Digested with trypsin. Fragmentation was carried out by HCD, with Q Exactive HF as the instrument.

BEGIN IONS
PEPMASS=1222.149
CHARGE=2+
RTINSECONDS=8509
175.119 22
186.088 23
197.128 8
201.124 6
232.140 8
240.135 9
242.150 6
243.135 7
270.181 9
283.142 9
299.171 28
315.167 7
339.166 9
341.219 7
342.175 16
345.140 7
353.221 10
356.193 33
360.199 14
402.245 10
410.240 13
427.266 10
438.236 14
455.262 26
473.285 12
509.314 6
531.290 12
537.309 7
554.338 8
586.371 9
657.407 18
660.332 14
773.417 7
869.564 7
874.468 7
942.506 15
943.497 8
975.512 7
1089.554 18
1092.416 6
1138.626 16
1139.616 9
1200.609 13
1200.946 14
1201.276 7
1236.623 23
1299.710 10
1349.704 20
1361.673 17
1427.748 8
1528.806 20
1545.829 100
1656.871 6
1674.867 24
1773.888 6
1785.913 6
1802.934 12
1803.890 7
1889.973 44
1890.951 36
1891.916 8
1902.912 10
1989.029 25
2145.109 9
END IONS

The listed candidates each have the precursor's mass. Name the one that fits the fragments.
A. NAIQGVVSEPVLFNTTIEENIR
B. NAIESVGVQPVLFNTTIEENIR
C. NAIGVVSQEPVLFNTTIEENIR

Candidate C. How many b and y ions match? 15 for A, 14 for B and 21 for C.

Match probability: 99%
Ion assignments: 175.119 (y1), 186.088 (b2), 197.128 (int. PV), 242.150 (int. AIG), 243.135 (int. IE), 270.181 (int. IGV), 299.171 (b3), 315.167 (int. VSQ), 339.166 (b4-NH3), 341.219 (int. AIGV), 345.140 (int. SQE), 356.193 (b4), 402.245 (y3), 427.266 (a5), 438.236 (b5-NH3), 455.262 (b5), 531.290 (y4), 537.309 (b6-NH3), 554.338 (b6), 660.332 (y5), 773.417 (y6), 874.468 (y7), 975.512 (y8), 1089.554 (y9), 1236.623 (y10), 1349.704 (y11), 1528.806 (y13-NH3), 1545.829 (y13), 1656.871 (y14-H2O), 1674.867 (y14), 1785.913 (y15-NH3), 1802.934 (y15), 1889.973 (y16), 1989.029 (y17), 2145.109 (y19)